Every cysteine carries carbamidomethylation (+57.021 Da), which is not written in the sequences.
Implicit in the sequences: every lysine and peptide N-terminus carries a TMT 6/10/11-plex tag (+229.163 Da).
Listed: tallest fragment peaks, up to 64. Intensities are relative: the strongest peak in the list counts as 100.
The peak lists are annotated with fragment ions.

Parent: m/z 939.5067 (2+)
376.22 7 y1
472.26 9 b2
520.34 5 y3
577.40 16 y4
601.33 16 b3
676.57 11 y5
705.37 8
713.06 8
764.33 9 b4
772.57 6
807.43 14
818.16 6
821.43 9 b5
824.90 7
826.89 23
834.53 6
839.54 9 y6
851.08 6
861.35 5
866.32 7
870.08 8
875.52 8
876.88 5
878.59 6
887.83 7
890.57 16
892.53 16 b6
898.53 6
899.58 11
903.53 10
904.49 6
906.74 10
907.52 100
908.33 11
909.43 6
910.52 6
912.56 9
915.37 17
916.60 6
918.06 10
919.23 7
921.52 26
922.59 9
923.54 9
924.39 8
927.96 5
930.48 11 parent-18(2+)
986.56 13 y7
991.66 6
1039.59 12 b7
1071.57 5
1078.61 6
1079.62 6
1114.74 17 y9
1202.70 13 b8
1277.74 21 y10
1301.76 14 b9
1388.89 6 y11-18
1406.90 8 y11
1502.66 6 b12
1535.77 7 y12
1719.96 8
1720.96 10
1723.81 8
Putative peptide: LEEYGAFYVGGSK
Estimated probability: 0.99
Close rivals: -
Modifications: only the fixed ones
Chemical formula: C82[13C]8H134N16[15N]2O25
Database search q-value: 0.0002
Protein's organism: Homo sapiens
Order not shown by the fragments: G11-S12

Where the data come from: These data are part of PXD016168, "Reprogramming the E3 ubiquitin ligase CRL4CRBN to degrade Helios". Taxonomy: Homo sapiens. The sample: run type: fraction series; strain: Jurkat; material: cells; health: T-cell acute lymphoblastic leukemia cell line; time: 4 hours; tmt channels: vehicle (DMSO) x3, ALV1 1 µM, ALV2 1 µM; fraction: 15. Proteolysis: trypsin. Instrument: Orbitrap Fusion Lumos; fragmentation: CID. Fragments were measured at unit resolution, so match them within 0.5 m/z.